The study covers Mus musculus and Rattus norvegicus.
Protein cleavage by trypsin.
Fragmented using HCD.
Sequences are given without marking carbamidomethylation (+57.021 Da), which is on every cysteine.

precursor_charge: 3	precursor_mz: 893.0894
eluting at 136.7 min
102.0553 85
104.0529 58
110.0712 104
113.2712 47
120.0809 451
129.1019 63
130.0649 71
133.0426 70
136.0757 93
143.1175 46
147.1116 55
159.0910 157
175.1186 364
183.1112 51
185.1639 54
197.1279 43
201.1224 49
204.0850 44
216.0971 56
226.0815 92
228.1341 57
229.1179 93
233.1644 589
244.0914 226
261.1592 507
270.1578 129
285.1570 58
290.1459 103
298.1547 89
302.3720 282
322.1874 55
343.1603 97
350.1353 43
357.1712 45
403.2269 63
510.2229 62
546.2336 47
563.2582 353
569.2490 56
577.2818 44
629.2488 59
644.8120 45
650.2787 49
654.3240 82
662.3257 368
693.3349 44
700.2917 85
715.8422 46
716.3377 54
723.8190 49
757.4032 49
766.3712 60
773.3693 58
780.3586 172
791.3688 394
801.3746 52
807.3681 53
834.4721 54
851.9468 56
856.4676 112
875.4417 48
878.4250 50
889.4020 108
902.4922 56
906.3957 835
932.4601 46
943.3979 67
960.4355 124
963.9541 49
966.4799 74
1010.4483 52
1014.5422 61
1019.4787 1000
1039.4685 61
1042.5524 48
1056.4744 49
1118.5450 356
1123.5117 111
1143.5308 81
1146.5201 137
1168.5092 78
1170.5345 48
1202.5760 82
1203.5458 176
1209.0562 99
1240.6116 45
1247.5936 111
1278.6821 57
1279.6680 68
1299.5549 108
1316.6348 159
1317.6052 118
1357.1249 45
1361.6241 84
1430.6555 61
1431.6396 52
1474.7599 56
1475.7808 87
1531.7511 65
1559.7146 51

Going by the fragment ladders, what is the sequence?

Charge 3+ and m/z 893.0894 put the neutral mass of the precursor at 2676.246 Da.

y fragments, read from the C-terminus, starting with one water and one proton (19.018):
y1 175.1186: +156.1008 = R
y2 290.1459: +115.0273 = D
y3 403.2269: +113.0810 = L/I
y4 563.2582: +160.0313 = C(+57.02)
y5 662.3257: +99.0675 = V
y6 791.3688: +129.0431 = E
y7 906.3957: +115.0269 = D
y8 1019.4787: +113.0830 = L/I
y9 1118.5450: +99.0663 = V
y10 1247.5936: +129.0486 = E
y11 1361.6241: +114.0305 = N
Intact peptide (MH+) less the final y ion: 1315.63 = residues left unassigned

b series, reading in from the N-terminus, initial value a proton (1.007):
b2 261.1592: +260.1519 = a gap that may be F + L/I (this step gives no order)
b 889.4020: +628.2428 = residues left unassigned
b 960.4355: +71.0335 = A
b 1146.5201: +186.0846 = W
b 1203.5458: +57.0257 = G
b 1316.6348: +113.0890 = L/I
b 1559.7146: +243.0798 = a gap that may be D + Q, or E + N (this step gives no order)

Combined: <gap 260.1519><gap 628.2428>AWGLNEVLDEVCLDR. These steps give only the mass of each gap. L stands for leucine or isoleucine, which have the same mass.

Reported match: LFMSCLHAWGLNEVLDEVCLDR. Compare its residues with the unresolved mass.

260.1519 = LF (calculated 260.152)
628.2428 = MSC[+57.0215]LH (calculated 628.246)
Calculated mass 2676.250 Da; observed 2676.246 Da.

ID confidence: 99%
Peak labels: 102.0553 E immonium, 104.0529 M immonium, 110.0712 H immonium, 120.0809 F immonium, 133.0426 C(cam) immonium, 159.0910 W immonium, 175.1186 y1, 201.1224 int EV-CO, 216.0971 int NE-CO, 226.0815 int NE-H2O, 228.1341 int LN, 229.1179 int EV, 233.1644 a2, 244.0914 int NE, 261.1592 b2, 285.1570 int GLN, 290.1459 y2, 322.1874 int LHA, 343.1603 int NEV, 357.1712 int LNE, 403.2269 y3, 546.2336 y4-NH3, 563.2582 y4, 662.3257 y5, 715.8422 b12++, 716.3377 b12++ isotope, 766.3712 y13++, 773.3693 y6-H2O, 780.3586 b13++, 791.3688 y6, 889.4020 b7, 906.3957 y7, 960.4355 b8, 1019.4787 y8, 1118.5450 y9, 1143.5308 y19++, 1146.5201 b9, 1203.5458 b10, 1209.0562 y20++, 1247.5936 y10, 1316.6348 b11, 1361.6241 y11, 1430.6555 b12, 1431.6396 b12 isotope, 1531.7511 y13, 1559.7146 b13